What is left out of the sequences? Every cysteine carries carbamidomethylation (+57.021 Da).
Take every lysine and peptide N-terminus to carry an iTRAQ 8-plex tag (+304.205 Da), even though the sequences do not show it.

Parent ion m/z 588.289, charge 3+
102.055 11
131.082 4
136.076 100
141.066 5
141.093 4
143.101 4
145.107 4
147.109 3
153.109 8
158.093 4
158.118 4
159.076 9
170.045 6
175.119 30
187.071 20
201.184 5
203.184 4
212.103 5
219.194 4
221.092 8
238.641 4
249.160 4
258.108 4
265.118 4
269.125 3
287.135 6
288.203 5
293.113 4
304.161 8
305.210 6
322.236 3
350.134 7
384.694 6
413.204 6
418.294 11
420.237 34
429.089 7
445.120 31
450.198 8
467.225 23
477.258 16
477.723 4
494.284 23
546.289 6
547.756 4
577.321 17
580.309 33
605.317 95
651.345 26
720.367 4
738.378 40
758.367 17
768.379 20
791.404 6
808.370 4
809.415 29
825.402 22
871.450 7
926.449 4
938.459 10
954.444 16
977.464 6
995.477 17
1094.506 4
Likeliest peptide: N(deam)GQYGEASALYER
Estimated confidence: 99%
Not ruled out: none
Chemical formula: C69[13C]7H115N20[15N]O27
Calculated monoisotopic mass: 1761.8476 Da
Intensity explained: 77%
Cleavages seen: 12 of 12
Protein: Mitochondrial import receptor subunit TOM34 (Tomm34, Q3KRD5)
Residues: 22-34
Measured neutral mass: 1761.845 Da
Order taken from the database: none
Annotation:
136.076 → immonium Y
605.317 → b3
738.378 → y6
420.237 → b1
580.309 → y4
175.119 → y1
809.415 → y7
651.345 → y5
467.225 → y3
825.402 → b5
187.071 → int GE
768.379 → b4
577.321 → a3
995.477 → y9
477.258 → b2
954.444 → b6
102.055 → immonium E
938.459 → y8
159.076 → int AS
221.092 → int YG
304.161 → y2
450.198 → y3-NH3
350.134 → int YGE
977.464 → y9-H2O
791.404 → y7-H2O
287.135 → y2-NH3
305.210 → cleaved tag
141.066 → int AS-H2O
258.108 → int GEA
293.113 → int YE
808.370 → b5-NH3
131.082 → int AS-CO
158.093 → y1-NH3
1094.506 → b8-H2O
265.118 → int YE-CO
720.367 → y6-H2O
926.449 → a6

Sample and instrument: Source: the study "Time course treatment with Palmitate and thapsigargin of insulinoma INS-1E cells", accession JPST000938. Sample species: Rattus rattus. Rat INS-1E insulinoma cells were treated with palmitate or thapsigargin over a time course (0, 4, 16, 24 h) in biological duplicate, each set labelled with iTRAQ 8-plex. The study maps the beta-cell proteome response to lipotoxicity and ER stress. Proteins digested, iTRAQ 8-plex labelled, pooled, fractionated by liquid chromatography (fractions each run separately), analysed by LC-MS/MS on LTQ Orbitrap Velos. Sample conditions: material: INS-1E insulinoma cells; strain: INS-1E. Digestion: trypsin. Setup: LTQ Orbitrap Velos, HCD.